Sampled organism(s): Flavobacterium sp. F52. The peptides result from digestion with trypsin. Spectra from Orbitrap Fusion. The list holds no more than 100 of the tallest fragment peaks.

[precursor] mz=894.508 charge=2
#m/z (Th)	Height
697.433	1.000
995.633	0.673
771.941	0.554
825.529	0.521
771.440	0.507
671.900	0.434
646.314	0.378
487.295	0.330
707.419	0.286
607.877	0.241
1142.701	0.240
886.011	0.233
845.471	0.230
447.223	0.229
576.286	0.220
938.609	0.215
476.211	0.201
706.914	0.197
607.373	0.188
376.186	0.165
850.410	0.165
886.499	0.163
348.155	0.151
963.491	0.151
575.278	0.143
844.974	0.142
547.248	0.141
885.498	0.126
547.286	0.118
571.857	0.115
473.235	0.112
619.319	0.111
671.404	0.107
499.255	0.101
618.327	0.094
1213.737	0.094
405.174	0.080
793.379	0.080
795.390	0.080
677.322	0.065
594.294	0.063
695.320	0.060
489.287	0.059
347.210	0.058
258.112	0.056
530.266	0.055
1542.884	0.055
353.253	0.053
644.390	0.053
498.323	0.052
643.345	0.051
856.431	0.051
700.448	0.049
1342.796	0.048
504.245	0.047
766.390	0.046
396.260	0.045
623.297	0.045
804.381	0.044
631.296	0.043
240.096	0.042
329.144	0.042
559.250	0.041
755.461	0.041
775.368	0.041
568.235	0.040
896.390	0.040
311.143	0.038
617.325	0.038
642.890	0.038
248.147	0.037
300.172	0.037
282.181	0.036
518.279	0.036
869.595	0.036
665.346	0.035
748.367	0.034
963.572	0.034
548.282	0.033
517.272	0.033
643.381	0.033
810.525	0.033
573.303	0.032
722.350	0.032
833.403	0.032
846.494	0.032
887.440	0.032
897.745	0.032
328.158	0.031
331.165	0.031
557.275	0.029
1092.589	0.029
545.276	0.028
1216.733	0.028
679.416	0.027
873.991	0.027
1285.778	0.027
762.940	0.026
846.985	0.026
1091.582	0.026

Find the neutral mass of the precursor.
1787.001 Da, obtained as 2 × (m/z − 1.00728).

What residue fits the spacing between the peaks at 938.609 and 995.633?
The gap equals 57.024 and corresponds to glycine (G), which has a residue mass of 57.021.

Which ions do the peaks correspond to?
487.295 = y5; 697.433 = y7; 825.529 = y8; 938.609 = y9; 995.633 = y10; 498.323 = y10(2+); 1142.701 = y11; 571.857 = y11(2+); 1213.737 = y12; 607.373 = y12(2+); 642.890 = y13(2+); 671.404 = y14(2+); 706.914 = y15(2+); 771.440 = y16(2+); 844.974 = y17(2+); 376.186 = b3; 447.223 = b4; 504.245 = b5; 575.278 = b6; 646.314 = b7; 793.379 = b8; 850.410 = b9; 963.491 = b10; 1091.582 = b11; 1542.884 = b16; 771.941 = b16(2+); 300.172 = y3-NH3; 557.275 = b6-H2O; 775.368 = b8-H2O; 762.940 = b16-H2O(2+); 547.286 = a6; 618.327 = a7; 885.498 = precursor-H2O(2+); 886.011 = precursor-NH3(2+); 329.144 = internal EAGA; 348.155 = internal FEA; 396.260 = internal GIKP; 405.174 = internal FEAG; 607.877 = y12(2+) M+1; 707.419 = y15(2+) M+1; 845.471 = y17(2+) M+1; 1092.589 = b11 M+1

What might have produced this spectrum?
VFEAGAAFGIKPIGLAAR
Certainty: 0.99
Next best: -

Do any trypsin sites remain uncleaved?
There are none.

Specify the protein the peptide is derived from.
Aminomethyltransferase (gcvT, A0A444VSF1, Flavobacterium anhuiense), residues 210 to 227.